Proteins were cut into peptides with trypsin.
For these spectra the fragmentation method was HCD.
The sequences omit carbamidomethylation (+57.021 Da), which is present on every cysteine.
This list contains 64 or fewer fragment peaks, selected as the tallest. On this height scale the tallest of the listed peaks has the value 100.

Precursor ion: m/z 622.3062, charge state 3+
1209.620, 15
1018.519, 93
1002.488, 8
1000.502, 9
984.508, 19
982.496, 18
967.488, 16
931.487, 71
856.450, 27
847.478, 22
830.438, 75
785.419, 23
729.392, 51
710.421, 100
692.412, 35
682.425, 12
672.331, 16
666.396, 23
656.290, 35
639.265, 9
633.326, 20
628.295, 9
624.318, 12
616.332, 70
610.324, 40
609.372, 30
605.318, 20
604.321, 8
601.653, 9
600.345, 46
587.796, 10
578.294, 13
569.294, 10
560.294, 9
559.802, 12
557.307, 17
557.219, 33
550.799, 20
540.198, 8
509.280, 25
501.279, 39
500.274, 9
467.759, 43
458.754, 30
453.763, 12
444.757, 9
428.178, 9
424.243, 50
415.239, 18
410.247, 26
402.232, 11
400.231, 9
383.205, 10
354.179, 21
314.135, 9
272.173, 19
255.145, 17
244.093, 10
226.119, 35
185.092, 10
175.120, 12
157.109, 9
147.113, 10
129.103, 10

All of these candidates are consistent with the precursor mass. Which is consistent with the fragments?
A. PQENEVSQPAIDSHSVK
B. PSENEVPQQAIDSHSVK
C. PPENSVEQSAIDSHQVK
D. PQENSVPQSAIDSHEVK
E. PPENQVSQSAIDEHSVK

Option B, PSENEVPQQAIDSHSVK. Matching the b and y ions to the spectrum gives 6 for A, 13 for B, 2 for C, 2 for D and 1 for E.

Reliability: firm
Fragment annotation: y1-H2O 129.103 | y1 147.113 | b2 185.092 | b3 314.135 | b4 428.178 | b5-NH3 540.198 | b5 557.219 | y5 557.307 | y11++ 605.318 | a6 628.295 | b6-NH3 639.265 | b6 656.290 | y6 672.331 | y7 785.419 | y8 856.450 | y9-NH3 967.488 | y9 984.508 | y11 1209.620